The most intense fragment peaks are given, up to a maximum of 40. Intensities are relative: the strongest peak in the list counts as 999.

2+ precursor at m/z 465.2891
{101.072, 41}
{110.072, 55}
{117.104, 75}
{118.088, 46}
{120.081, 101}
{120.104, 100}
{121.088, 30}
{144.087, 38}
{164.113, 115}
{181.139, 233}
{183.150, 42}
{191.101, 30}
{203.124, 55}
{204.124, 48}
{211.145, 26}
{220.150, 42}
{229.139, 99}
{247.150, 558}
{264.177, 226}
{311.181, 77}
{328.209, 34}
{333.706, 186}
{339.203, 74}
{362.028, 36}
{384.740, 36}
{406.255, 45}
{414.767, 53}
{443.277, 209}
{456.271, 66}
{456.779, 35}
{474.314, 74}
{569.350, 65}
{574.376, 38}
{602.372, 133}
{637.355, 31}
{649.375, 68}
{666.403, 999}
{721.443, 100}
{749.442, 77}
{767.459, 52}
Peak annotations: y1 = 181.139; y2 = 328.209; y3 = 456.271; y4 = 569.350; y5 = 666.403; y5(2+) = 333.706; y6(2+) = 414.767; b2 = 264.177; b4 = 474.314; b5 = 602.372; b6 = 749.442; y1-NH3 = 164.113; y2-NH3 = 311.181; y5-NH3 = 649.375; y6-NH3(2+) = 406.255; b2-NH3 = 247.150; a5 = 574.376; a6 = 721.443; parent-NH3(2+) = 456.779; internal PL-CO = 183.150; internal PL = 211.145; internal PLQ = 339.203; imm Q = 101.072; imm F = 120.081
Candidate: TR(+6)PLQFR(+6)
How sure: 99%
Modified residues: a heavy SILAC label on R2 and a heavy SILAC label on R7
Chemical formula: C29[13C]12H68N14O10
Precursor mass error: -1.0 ppm
Bond coverage: 6 of 6
Protein match: Aldehyde dehydrogenase, dimeric NADP-preferring (ALDH3A1, P30838)

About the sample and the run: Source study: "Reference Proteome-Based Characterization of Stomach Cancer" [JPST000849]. The sample was sourced from Homo sapiens. Quantitative proteomic characterization of stomach (gastric) cancer cell lines using a SILAC-labelled reference proteome as an internal standard. Several gastric cancer cell lines (SNU-1, SNU-5, SNU-16, MKN-45, MKN-74) were analysed with replicates and peptide fractionation. The sample: strain: SNU-1; material: cells; health: stomach cancer; fraction: fraction 7. Protein digestion was performed with trypsin. Peptides were fragmented with HCD and the spectra were recorded on Q Exactive.